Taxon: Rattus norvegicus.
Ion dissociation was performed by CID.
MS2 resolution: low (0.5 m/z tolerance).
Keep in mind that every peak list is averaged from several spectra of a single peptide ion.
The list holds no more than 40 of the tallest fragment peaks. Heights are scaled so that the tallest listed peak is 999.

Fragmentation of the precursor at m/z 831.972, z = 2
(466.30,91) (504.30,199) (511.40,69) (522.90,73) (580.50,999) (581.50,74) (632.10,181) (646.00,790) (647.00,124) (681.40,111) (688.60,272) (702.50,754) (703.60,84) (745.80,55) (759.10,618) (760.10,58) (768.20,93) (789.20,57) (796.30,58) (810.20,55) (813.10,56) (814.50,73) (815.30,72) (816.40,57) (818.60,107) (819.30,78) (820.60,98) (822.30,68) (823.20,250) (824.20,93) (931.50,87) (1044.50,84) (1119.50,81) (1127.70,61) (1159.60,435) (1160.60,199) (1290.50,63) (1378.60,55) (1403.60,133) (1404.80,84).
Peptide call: RQPEAVHLLDMILK
Estimated confidence: 99%
Chemical formula: C74H127N21O20S
Monoisotopic mass: 1661.9287 Da
Bond coverage: 10 of 13
Fragment assignments:
(466.30,91)(b8(2+)) (504.30,199)(y4) (511.40,69)(b4) (522.90,73)(b9(2+)) (580.50,999)(b10(2+)) (581.50,74)(?) (632.10,181)(?) (646.00,790)(b11(2+)) (647.00,124)(?) (681.40,111)(b6) (688.60,272)(?) (702.50,754)(b12(2+)) (703.60,84)(?) (745.80,55)(?) (759.10,618)(b13(2+)) (760.10,58)(?) (768.20,93)(?) (789.20,57)(?) (796.30,58)(?) (810.20,55)(?) (813.10,56)(?) (814.50,73)(?) (815.30,72)(?) (816.40,57)(?) (818.60,107)(b7) (819.30,78)(?) (820.60,98)(?) (822.30,68)(?) (823.20,250)(prec-H2O(2+)) (824.20,93)(?) (931.50,87)(b8) (1044.50,84)(b9) (1119.50,81)(?) (1127.70,61)(?) (1159.60,435)(b10) (1160.60,199)(b10 isotope) (1290.50,63)(b11) (1378.60,55)(y12) (1403.60,133)(b12) (1404.80,84)(?).